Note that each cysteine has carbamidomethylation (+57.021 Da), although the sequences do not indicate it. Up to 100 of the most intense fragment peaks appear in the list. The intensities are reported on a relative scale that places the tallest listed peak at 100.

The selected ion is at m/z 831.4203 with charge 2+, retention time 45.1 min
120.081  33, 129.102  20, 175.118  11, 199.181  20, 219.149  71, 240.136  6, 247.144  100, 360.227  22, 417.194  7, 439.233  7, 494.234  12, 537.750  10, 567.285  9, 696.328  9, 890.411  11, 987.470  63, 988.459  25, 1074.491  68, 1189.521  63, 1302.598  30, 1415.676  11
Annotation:
mz,ion
120.081,imm F
175.118,y1
219.149,a2
247.144,b2
360.227,b3
439.233,y3
494.234,y8 2+
537.750,y9 2+
567.285,y4
696.328,y5
890.411,y7
987.470,y8
1074.491,y9
1189.521,y10
1302.598,y11
1415.676,y12
Leading candidate: FVIIDSPGHEQYTR, very high
Elemental formula: C75H112N20O23
Explained intensity: 87%
Bonds covered: 10 of 13
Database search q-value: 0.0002
Residues the ladder does not order: F1-V2, G8-H9, Y12-T13

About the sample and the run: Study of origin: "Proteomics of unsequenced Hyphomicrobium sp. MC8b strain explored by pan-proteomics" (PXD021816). The sample under study is from Hyphomicrobium sp. MC8b. Experimental condition: strain: MC8b; material: cells; medium: mineral minimal medium; time: exponential phase; genome: PRJEB40967. The proteins underwent trypsin digestion. Recorded on Q Exactive HF.